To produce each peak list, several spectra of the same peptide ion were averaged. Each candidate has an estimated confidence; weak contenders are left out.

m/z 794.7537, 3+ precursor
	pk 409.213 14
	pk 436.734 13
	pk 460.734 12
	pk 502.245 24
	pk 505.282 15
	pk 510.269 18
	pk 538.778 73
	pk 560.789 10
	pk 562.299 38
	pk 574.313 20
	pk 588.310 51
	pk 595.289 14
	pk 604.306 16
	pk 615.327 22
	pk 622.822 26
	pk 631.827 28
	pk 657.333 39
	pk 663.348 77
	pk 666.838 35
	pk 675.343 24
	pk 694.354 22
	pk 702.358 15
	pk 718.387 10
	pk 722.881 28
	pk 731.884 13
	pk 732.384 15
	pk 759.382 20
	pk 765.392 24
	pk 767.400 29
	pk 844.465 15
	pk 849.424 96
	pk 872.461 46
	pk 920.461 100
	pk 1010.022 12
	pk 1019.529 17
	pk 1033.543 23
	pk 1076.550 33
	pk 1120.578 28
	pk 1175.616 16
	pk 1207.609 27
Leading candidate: LNHHLSGLFGVSSLAWTGHLVH, 99%
Mods: none; Formula: C110H164N32O28; Theoretical neutral mass: 2381.2393 Da; Intensity explained: 85%; Protein: Photosystem I P700 chlorophyll a apoprotein A2 (psaB, P04967)
Peak labels:
  505.282 y4
  562.299 y5
  663.348 y6
  849.424 y7
  920.461 y8
  460.734 y8^2
  1033.543 y9
  1120.578 y10
  560.789 y10^2
  1207.609 y11
  604.306 y11^2
  502.245 b4
  615.327 b5
  702.358 b6
  759.382 b7
  872.461 b8
  436.734 b8^2
  1019.529 b9
  510.269 b9^2
  1076.550 b10
  538.778 b10^2
  1175.616 b11
  588.310 b11^2
  631.827 b12^2
  675.343 b13^2
  731.884 b14^2
  767.400 b15^2
  622.822 b12-18^2
  722.881 b14-18^2
  844.465 a8
  409.213 int TGHL
  732.384 b14^2 isotope

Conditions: Sample from Zea mays. Fragmentation | CID.